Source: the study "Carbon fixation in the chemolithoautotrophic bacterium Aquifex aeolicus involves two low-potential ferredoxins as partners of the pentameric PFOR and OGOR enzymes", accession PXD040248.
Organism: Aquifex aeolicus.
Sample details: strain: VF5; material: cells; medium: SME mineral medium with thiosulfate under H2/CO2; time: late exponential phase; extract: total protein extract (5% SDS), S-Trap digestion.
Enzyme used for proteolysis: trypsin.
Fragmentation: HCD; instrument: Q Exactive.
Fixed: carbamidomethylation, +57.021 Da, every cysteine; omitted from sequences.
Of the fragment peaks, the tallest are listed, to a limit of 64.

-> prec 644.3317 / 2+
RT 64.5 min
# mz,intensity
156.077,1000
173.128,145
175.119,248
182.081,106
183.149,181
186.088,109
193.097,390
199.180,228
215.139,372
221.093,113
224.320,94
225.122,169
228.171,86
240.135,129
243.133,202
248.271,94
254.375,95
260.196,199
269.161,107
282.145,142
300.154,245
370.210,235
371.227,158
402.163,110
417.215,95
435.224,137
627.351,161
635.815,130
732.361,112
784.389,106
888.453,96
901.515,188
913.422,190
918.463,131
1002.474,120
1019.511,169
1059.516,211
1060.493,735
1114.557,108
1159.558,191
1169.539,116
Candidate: KVFEEEGVTLH
Confidence in the match: confident, 99%
PTMs: none
Molecular formula: C58H90N14O19
Error: -1.4 ppm
Cleavages seen: 7 of 10
Measured neutral mass: 1286.649 Da
Stretches of unproven order: E5-V8
Annotation:
  156.08 y1+
  215.14 TL internal
  228.17 b2+
  269.16 y2+
  370.21 y3+
  371.23 GVTL internal
  635.82 precursor-NH3++
  784.39 y7+
  913.42 y8+
  918.46 b8+
  1002.47 b9-NH3+
  1019.51 b9+
  1060.49 y9+
  1114.56 b10-H2O+
  1159.56 y10+